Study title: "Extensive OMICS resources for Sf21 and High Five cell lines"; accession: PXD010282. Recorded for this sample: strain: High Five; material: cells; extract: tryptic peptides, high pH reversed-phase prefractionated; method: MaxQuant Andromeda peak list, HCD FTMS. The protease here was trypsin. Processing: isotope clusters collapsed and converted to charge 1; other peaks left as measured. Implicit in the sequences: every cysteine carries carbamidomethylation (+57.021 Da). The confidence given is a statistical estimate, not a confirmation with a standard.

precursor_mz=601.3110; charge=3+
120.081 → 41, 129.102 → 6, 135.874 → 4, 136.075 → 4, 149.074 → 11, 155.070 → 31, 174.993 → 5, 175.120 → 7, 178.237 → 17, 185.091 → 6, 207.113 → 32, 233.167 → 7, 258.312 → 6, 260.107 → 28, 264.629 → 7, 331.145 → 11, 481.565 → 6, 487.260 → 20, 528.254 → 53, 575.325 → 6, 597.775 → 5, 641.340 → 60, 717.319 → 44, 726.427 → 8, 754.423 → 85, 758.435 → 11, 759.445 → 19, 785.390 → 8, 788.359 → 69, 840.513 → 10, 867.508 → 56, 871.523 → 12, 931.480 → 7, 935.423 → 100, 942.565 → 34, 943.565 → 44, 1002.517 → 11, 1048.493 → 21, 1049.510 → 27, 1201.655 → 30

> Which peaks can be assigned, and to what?
175.12  y1 +R
487.26  y4 +TNP
717.32  y6 +DD
788.36  y7 +A
935.42  y8 +F
528.25  b4
264.63  b4 2+
641.34  b5 +L
754.42  b6 +I
867.51  b7 +I
726.43  a6
120.08  F immonium

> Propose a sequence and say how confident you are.
1) RENQLIIFADDTNPR	0.99

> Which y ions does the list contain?
y1, y4, y6, y7 and y8.

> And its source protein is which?
Splicing factor 3B subunit 3 (LOC118272436, A0A2H1W0W3, Spodoptera frugiperda), residues 1018 to 1032 (shared; other genes: 1).

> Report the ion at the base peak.
Ion y8 is the peak at m/z 935.423: the last 8 residues (FADDTNPR), charge 1+.